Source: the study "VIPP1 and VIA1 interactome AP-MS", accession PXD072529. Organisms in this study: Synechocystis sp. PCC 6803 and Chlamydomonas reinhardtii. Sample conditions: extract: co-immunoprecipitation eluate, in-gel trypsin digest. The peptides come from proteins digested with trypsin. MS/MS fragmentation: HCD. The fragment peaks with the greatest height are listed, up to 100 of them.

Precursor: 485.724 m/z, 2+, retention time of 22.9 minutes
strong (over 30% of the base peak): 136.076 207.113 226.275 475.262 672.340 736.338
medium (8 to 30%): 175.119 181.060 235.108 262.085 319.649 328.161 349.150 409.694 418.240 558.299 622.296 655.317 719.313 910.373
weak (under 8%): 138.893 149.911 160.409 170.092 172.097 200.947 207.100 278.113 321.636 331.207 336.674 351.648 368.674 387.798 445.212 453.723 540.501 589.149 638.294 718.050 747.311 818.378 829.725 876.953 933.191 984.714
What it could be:
* AYNM[Oxidation]GSGVR, very high, 99%
Calculated mass: 969.4338 Da
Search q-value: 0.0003
Protein: Glucose-1-phosphate adenylyltransferase (CHLRE_13g567950v5, A0A2K3CZF3)
Neutral mass: 969.433 Da
Stretches of unproven order: A1-Y2, G7-V8
Annotation: imm. Y (136.076); y1 (175.119); a2 (207.113); b2 (235.108); int(NM[Oxidation]) (262.085); int(YN) (278.113); y3 (331.207); y7-CH4SO++ (336.674); b3 (349.150); y7++ (368.674); y4 (418.240); precursor-CH4SO++ (453.723); y5 (475.262); y6-CH4SO (558.299); y6 (622.296); y7-CH4SO (672.340); y7-NH3 (719.313); y7 (736.338)